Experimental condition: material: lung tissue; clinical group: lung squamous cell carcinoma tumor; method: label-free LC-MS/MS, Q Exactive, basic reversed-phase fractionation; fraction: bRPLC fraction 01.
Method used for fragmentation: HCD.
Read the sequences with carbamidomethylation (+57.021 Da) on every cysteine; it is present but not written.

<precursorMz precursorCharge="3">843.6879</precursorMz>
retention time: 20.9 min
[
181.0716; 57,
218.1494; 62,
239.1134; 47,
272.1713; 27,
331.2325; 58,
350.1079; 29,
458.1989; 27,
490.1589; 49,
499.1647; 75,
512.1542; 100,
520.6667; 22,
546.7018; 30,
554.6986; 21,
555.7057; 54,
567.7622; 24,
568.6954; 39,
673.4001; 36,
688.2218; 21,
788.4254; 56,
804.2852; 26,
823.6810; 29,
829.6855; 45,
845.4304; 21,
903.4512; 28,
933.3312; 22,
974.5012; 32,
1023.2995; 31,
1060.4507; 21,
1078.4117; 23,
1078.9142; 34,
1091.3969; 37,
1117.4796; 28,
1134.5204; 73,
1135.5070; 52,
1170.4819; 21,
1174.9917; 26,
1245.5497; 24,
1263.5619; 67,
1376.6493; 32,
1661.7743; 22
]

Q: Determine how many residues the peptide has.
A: 21 residues long.

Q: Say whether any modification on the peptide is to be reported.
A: Yes. To report: carbamylation on the N-terminus.

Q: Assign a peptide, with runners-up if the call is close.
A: (+43.01)-HTECCHGDLLECADDRADLAK (99%)

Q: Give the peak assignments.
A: 218.1494: y2+, 331.2325: y3+, 673.4001: y6+, 788.4254: y7+, 903.4512: y8+, 1134.5204: y10+, 567.7622: y10++, 1263.5619: y11+, 1376.6493: y12+, 1661.7743: y15+, 1174.9917: y20++, 181.0716: b1+, 520.6667: b8++, 1245.5497: y11-H2O+, 1091.3969: b18-NH3++, 458.1989: int. ADDR